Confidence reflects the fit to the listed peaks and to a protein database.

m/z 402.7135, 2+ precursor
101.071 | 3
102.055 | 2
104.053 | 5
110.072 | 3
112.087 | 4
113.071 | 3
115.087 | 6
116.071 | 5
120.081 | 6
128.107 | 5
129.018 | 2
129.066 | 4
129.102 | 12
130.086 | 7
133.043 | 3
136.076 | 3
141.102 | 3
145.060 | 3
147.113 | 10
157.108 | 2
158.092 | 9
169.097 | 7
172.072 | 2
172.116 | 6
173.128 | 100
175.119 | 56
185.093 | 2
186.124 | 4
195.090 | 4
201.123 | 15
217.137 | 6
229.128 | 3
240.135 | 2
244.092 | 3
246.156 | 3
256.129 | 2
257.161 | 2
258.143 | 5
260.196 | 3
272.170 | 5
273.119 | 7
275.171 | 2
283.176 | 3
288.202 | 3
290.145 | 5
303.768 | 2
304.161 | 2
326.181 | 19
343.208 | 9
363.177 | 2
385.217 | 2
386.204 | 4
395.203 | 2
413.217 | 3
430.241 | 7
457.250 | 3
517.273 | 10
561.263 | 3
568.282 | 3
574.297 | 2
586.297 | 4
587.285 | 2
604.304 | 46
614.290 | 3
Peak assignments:
m/z 112.09: immonium R-NH3
m/z 141.10: internal PA-CO
m/z 157.11: y1-H2O
m/z 158.09: y1-NH3
m/z 169.10: internal PA
m/z 173.13: a2
m/z 175.12: y1
m/z 185.09: internal SP
m/z 201.12: b2
m/z 229.13: y2-NH3
m/z 246.16: y2
m/z 256.13: internal SPA
m/z 326.18: y3-NH3
m/z 343.21: y3
m/z 413.22: y4-NH3
m/z 430.24: y4
m/z 517.27: y5
m/z 586.30: y6-H2O
m/z 604.30: y6
Proposed peptides:
* SLSSSPAR: secure, 99%
Modifications: none; Elemental formula: C32H57N11O13; Theoretical neutral mass: 803.4137 Da; Error: -1.6 ppm; Cleavages seen: 6 of 7; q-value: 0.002; Observed mass: 803.412 Da

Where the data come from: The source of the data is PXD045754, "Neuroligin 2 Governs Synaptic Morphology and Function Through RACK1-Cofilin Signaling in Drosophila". In terms of species, the sample is from Drosophila melanogaster. Sample details: extract: affinity pull-down. Enzyme: trypsin. Instrument: Q Exactive; fragmentation: HCD.